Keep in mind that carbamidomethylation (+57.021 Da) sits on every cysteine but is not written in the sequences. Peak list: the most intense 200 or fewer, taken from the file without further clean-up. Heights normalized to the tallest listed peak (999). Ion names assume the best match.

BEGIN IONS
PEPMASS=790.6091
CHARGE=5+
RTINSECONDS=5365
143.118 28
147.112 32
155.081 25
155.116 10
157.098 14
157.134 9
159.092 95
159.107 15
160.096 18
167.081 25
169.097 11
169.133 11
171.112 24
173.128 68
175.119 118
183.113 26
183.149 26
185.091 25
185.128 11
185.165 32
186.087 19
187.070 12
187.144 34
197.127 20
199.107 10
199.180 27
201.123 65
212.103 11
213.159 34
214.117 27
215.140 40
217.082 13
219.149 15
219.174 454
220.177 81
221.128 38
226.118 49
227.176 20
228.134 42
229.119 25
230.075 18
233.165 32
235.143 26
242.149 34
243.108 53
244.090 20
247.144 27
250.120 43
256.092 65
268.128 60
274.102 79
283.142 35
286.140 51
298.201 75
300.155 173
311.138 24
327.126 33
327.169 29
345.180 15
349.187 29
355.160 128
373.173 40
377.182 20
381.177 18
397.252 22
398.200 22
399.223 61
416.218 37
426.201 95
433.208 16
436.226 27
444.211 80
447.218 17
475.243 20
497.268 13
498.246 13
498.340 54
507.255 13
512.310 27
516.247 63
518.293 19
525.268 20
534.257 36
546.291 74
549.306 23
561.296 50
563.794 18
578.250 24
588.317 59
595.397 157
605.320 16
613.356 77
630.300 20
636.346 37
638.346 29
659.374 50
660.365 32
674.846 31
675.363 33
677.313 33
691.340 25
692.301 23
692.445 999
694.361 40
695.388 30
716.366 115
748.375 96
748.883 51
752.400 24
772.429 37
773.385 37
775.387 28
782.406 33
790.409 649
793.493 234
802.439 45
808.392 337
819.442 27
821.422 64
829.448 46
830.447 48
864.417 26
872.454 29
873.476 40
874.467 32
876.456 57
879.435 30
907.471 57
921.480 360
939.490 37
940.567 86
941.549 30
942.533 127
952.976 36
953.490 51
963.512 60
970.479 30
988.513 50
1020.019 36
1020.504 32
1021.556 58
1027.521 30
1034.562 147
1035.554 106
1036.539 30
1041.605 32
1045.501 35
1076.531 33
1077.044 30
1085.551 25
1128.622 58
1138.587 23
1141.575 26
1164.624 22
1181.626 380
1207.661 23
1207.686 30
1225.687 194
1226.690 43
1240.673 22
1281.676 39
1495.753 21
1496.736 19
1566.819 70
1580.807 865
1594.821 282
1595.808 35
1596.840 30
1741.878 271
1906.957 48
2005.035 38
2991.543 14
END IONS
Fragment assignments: {"175.119": "y(1)", "498.340": "y(4)", "595.397": "y(5)", "298.201": "y(5)++", "692.445": "y(6)", "793.493": "y(7)", "397.252": "y(7)++", "940.567": "y(8)", "1041.605": "y(9)", "1128.622": "y(10)", "1225.687": "y(11)", "613.356": "y(11)++", "274.102": "b(3)", "373.173": "b(4)", "444.211": "b(5)", "512.310": "y(9)-H2O++", "1207.686": "y(11)-H2O", "874.467": "y(16)-NH3++", "256.092": "b(3)-H2O", "355.160": "b(4)-H2O", "426.201": "b(5)-H2O", "772.429": "b(16)-H2O++", "1496.736": "b(29)-NH3++", "214.117": "internal-VGG", "226.118": "internal-APG", "268.128": "internal-PST-H2O", "286.140": "internal-PST", "300.155": "internal-EGL", "377.182": "internal-YVGG", "433.208": "internal-PSTF", "525.268": "internal-PGAEGL", "534.257": "internal-PSTFT", "1226.690": "y(11) M+1"}
Suggested sequence: GDTVAPGAEGLLNLRPDDFVFYVGGYPSTFTPPPLLR
Posterior probability: 90%
Calculated mass: 3948.0098 Da
Precursor error: -0.2 ppm
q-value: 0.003
Protein match: Laminin subunit alpha-5 (LAMA5, O15230)
Protein positions: 2856-2892
Observed mass: 3948.009 Da

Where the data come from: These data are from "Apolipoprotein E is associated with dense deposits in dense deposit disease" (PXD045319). Biological source: Homo sapiens. Conditions of this sample: material: laser-microdissected glomeruli (FFPE kidney biopsy); clinical group: dense deposit disease. The peptides result from digestion with trypsin.